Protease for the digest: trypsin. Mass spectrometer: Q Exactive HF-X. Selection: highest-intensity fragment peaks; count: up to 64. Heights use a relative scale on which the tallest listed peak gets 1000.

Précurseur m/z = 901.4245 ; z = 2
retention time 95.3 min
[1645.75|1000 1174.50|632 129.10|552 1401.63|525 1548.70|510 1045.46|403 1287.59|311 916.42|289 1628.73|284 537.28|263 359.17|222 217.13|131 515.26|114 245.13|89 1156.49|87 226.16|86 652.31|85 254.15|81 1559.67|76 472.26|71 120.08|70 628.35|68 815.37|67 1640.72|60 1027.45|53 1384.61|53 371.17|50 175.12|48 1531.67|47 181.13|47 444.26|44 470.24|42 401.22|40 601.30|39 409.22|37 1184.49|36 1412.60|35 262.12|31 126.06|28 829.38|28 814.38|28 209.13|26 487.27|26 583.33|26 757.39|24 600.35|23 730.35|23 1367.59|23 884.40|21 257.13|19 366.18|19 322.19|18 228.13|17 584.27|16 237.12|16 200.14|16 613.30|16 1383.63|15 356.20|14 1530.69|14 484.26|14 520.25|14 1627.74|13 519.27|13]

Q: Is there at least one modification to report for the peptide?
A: Yes, specifically carbamidomethylation on the N-terminus.

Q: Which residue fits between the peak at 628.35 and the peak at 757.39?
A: It works out to 129.04, which fits glutamate (E) (residue mass 129.04).

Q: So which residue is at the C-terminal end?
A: The residue is arginine (R).

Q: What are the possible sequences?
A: (+57.02)-VPFNLEETYDQSFR, probability 0.85

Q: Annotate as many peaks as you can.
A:
y1+ 175.12
y2+ 322.19
y3+ 409.22
y4+ 537.28
y5+ 652.31
y6+ 815.37
y7+ 916.42
y8+ 1045.46
y9+ 1174.50
y10+ 1287.59
y11+ 1401.63
y12+ 1548.70
y13+ 1645.75
b2+ 254.15
b3+ 401.22
b4+ 515.26
b5+ 628.35
b6+ 757.39
b13+ 1627.74
y4-H2O+ 519.27
y4-NH3+ 520.25
y8-H2O+ 1027.45
y9-H2O+ 1156.49
y11-H2O+ 1383.63
y11-NH3+ 1384.61
y12-H2O+ 1530.69
y12-NH3+ 1531.67
y13-NH3+ 1628.73
y13-H2O++ 814.38
a1+ 129.10
a2+ 226.16
a4+ 487.27
a5+ 600.35
internal NL-CO 200.14
internal PF-CO 217.13
internal NL 228.13
internal PF 245.13
internal FN 262.12
internal PFN 359.17
internal PFNL 472.26
internal PFNLE 601.30
internal PFNLEE 730.35
Imm-F 120.08